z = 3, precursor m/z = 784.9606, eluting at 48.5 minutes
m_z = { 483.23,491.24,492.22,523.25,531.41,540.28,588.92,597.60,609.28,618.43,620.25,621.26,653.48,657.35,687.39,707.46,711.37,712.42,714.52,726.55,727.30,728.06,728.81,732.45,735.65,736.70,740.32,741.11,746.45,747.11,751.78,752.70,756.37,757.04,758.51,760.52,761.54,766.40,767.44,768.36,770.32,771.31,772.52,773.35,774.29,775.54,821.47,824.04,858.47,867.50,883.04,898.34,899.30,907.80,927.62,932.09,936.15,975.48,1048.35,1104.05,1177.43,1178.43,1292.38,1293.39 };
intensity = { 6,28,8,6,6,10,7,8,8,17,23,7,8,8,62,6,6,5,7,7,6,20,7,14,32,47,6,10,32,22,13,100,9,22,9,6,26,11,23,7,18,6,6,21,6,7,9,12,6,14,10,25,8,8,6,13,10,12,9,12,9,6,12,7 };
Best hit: PENAAGS(ph)PDEEDYDYESQEK
Reliability: 0.99
Next best: -
Modifications: phosphorylation on S7
Chemical formula: C94H134N23O46P
Theoretical neutral mass: 2351.8591 Da
Error: +0.4 ppm
Explained intensity: 48%
Bonds covered: 11 of 19
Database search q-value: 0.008
Protein: Microtubule-associated protein 1B (Map1b, P14873)
Protein positions: 1871-1890
Protein's organism: Mus musculus
Observed mass: 2351.860 Da
Order not shown by the fragments: P1-A5, G6-S7, D9-E10, D14-Y15, Q18-E19
Fragment matches:
483.23,b5
491.24,y4
492.22,y4 M+1
523.25,b6-NH3
531.41,y8++
540.28,b6 or b11-H3PO4++
597.60,b12-H3PO4++
609.28,b7-H3PO4
620.25,y5
621.26,y5 M+1
653.48,y10++
736.70,b14-H3PO4++
752.70,precursor-H3PO4+++
766.40,y12-H2O++ or y6-NH3
775.54,y12++
824.04,y13++
867.50,b15++
883.04,b16-H3PO4++
898.34,y7
899.30,y7 M+1
932.09,b16++
936.15,y15++
975.48,b17++
1048.35,b10
1104.05,b19++
1177.43,b11
1178.43,b11 M+1
1292.38,b12
1293.39,b12 M+1

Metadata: The material is from Mus musculus. Sample conditions: material: hippocampus; time: 9 months of age; extract: TiO2-enriched phosphopeptides. For digestion, trypsin was used. Peptides were fragmented with CID and the spectra were recorded on LTQ Orbitrap Elite. Fragment m/z values are accurate only to about 0.5.